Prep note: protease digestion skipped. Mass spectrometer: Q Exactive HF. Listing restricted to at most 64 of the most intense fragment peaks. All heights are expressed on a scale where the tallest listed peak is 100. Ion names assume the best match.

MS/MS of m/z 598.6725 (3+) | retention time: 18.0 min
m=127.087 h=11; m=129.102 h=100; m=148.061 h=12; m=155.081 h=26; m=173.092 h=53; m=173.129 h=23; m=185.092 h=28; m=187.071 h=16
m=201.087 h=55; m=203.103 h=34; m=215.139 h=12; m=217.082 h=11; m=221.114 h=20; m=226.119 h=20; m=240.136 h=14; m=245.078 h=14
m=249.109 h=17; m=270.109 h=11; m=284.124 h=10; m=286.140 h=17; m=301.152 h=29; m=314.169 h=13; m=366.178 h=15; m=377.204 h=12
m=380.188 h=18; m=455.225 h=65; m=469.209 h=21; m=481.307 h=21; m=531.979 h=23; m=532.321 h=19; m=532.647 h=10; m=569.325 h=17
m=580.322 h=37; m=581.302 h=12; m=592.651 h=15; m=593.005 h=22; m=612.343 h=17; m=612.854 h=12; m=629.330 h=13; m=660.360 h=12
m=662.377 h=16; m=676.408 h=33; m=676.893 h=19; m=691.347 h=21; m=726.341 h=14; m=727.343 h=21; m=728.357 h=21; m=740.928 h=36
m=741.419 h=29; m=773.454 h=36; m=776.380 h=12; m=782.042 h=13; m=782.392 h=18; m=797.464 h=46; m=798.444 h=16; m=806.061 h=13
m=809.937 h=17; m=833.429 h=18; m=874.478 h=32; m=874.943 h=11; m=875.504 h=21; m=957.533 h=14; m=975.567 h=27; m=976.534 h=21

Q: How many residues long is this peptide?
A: 15 residues in total.

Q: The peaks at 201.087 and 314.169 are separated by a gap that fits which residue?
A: The residue mass of leucine or isoleucine (L/I) is 113.084, which matches the gap of 113.082.

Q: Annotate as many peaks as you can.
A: y1 148.061, a2 173.092, b2 201.087, y2 249.109, b3 314.169, y3 377.204, y8++ 481.307, y13+++ 531.979, y11++ 676.408, y12++ 740.928, b13++ 773.454, y13++ 797.464

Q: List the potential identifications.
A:
1) AEIEKFDKSKLKKTE, probability 99%